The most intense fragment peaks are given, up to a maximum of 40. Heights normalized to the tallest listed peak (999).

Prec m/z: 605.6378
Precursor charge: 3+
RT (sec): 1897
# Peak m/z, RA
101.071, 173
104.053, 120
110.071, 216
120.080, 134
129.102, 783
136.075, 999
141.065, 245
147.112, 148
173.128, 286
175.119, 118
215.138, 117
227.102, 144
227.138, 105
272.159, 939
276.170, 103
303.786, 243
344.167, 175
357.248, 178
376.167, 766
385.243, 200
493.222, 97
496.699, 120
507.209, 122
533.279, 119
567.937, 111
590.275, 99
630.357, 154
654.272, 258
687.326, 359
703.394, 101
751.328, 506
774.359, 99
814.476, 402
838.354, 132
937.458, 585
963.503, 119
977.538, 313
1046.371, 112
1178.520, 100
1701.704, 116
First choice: KPIQYLAYSPGSQ(+0.98)M(+15.99)SK (favoured, 80%)
Explained peaks: Q immonium at 101.071, M immonium at 104.053, y1-H2O at 129.102, Y immonium at 136.075, y1 at 147.112, y7-CH4SO++ at 344.167, y7++ at 376.167, y6-CH4SO at 590.275, b5 at 630.357, y6 at 654.272, y7-CH4SO at 687.326, y7 at 751.328, y8-CH4SO at 774.359, b7 at 814.476, y8 at 838.354, b8 at 977.538

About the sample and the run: The origin of the sample is Actinia fragacea. Experimental condition: extract: SDT buffer protein extract, trypsin digest. Protease for the digest: trypsin. For these measurements the instrument was Q Exactive HF and fragmentation was done by HCD.